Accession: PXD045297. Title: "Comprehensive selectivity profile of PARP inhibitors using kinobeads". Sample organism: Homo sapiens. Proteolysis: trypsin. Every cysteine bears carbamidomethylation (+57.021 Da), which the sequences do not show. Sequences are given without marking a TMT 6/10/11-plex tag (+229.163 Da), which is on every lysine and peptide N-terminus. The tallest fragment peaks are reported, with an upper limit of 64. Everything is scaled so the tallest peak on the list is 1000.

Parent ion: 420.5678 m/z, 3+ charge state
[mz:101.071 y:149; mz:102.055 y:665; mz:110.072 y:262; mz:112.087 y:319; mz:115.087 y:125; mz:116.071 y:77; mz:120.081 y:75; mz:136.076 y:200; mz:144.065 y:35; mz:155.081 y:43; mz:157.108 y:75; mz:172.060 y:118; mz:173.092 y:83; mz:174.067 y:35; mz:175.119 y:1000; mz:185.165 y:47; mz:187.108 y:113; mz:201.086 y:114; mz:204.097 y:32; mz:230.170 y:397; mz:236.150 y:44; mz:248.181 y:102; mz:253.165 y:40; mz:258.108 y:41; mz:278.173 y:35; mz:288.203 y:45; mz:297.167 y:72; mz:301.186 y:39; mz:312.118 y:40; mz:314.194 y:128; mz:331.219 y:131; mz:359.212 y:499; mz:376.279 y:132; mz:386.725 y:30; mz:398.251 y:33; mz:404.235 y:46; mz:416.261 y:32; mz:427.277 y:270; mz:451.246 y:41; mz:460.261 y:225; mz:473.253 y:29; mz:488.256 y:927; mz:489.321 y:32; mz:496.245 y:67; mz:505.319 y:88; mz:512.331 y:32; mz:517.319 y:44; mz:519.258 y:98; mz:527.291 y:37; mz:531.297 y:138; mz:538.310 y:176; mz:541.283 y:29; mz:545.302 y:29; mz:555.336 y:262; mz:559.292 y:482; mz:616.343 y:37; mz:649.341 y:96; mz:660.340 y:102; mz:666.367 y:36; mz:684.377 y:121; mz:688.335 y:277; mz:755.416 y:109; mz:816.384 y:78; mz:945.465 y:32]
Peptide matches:
#1 EEAEQLRR | 99%
Mods: only the fixed ones
Formula: C49[13C]4H91N16[15N]O18
Error: -1.3 ppm
Intensity explained: 72%
Backbone bonds with an ion: 6 of 7
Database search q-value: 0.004
Protein's organism: Homo sapiens
Neutral mass: 1258.682 Da
Order taken from the database: Q5-L6
Matched peaks:
175.12 → y1+
488.26 → b2+
102.06 → Imm-E
359.21 → b1+
559.29 → b3+
230.17 → intact tag
112.09 → Imm-R-NH3
688.34 → b4+
427.28 → y3-NH3+
555.34 → y4-NH3+
460.26 → a2+
101.07 → Imm-Q
531.30 → a3+
331.22 → y2+
314.19 → y2-NH3+
684.38 → y5-NH3+
201.09 → EA internal
755.42 → y6-NH3+
660.34 → a4+
173.09 → EA-CO internal
157.11 → y1-H2O+
451.25 → y7++
258.11 → EQ internal
527.29 → EQLR internal
278.17 → y4-NH3++
398.25 → QLR internal
386.73 → y6++
541.28 → b3-H2O+